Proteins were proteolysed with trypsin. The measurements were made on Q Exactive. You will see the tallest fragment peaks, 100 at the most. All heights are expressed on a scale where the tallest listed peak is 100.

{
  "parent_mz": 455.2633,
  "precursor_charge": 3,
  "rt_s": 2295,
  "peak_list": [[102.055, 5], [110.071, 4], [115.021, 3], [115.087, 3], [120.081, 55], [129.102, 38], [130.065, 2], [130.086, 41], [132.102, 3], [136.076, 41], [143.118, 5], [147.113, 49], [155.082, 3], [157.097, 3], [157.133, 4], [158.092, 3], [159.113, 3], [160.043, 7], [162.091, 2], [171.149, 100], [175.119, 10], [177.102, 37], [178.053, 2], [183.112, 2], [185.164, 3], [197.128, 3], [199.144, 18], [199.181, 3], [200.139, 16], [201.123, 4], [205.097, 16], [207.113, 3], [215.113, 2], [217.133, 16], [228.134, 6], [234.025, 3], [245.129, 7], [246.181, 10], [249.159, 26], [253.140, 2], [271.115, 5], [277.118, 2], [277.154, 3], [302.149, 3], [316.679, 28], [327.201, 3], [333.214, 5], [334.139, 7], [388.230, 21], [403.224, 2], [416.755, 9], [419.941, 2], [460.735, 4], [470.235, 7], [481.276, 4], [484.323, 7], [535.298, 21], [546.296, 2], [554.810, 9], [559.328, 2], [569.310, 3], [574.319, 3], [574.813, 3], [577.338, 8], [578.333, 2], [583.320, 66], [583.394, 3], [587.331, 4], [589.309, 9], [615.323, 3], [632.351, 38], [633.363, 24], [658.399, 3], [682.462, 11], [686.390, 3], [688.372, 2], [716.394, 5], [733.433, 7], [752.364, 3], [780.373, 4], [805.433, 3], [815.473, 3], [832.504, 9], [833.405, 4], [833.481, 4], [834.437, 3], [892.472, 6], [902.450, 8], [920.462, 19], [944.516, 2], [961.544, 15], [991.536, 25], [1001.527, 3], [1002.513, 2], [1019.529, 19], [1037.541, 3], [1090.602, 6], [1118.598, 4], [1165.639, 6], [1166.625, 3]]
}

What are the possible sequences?
VVGFEVRPFSVK
ID confidence: confident, 99%

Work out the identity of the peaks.
102.055 imm E, 120.081 imm F, 129.102 y1-H2O, 130.086 y1-NH3, 147.113 y1, 157.097 internal VG, 171.149 a2, 177.102 internal GF-CO, 199.144 b2, 205.097 internal GF, 217.133 internal PF-CO, 245.129 internal PF, 246.181 y2, 277.118 internal FE, 333.214 y3, 334.139 internal GFE, 416.755 y7^2+, 481.276 y8^2+, 546.296 y9-NH3^2+, 554.810 y9^2+, 559.328 y5-H2O, 574.319 y10-H2O^2+, 574.813 y10-NH3^2+, 577.338 y5, 583.320 y10^2+, 733.433 y6, 815.473 y7-NH3, 832.504 y7, 944.516 y8-NH3, 961.544 y8, 1090.602 y9-H2O, 1118.598 b10, 1165.639 y10

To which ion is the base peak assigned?
m/z 171.149 represents a2, namely the first 2 residues (VV), charge 1+, minus CO.

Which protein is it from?
Transmembrane 9 superfamily member (LOC104217499, A0A1U7VDB1, Nicotiana sylvestris), residues 318 to 329 (other genes whose proteins hold it: 2).

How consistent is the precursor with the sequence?
The m/z should be 455.2626 in theory, so the error is +1.5 ppm.

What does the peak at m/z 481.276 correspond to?
The m/z 481.276 peak is y8^2+, meaning the last 8 residues (EVRPFSVK), charge 2+.